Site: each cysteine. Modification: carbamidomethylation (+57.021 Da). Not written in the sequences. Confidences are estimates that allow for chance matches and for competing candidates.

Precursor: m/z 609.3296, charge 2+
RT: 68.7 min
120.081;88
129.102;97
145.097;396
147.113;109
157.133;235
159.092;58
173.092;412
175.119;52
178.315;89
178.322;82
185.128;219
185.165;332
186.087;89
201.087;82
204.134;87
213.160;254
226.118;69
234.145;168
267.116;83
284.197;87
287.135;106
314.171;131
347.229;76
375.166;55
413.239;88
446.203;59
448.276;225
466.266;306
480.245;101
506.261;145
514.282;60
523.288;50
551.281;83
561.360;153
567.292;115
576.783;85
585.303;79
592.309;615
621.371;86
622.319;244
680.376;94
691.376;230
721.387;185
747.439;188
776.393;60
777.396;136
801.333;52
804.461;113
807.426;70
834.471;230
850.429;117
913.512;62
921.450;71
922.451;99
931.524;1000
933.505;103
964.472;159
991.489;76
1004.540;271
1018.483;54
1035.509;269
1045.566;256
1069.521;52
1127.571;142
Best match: TANPSWLTISK (confidence 75%); else TANPSWLTLSK (confidence 25%)
Measured neutral mass: 1216.645 Da
Annotated peaks, assuming the first:
- 931.524: y8
- 173.092: b2
- 145.097: a2
- 466.266: y8++
- 1045.566: y9
- 834.471: y7
- 448.276: y4
- 747.439: y6
- 234.145: y2
- 561.360: y5
- 147.113: y1
- 287.135: b3
- 129.102: y1-H2O
- 585.303: internal-PSWLT
- 347.229: y3
- 913.512: y8-H2O
- 514.282: y9-H2O++
- 159.092: immonium W
- 523.288: y9++

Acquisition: Sample conditions: organism: Homo sapiens; method: Orbitrap Fusion Lumos, trypsin digest, EThcD. Protein cleavage by trypsin. The fragmentation method was HCD.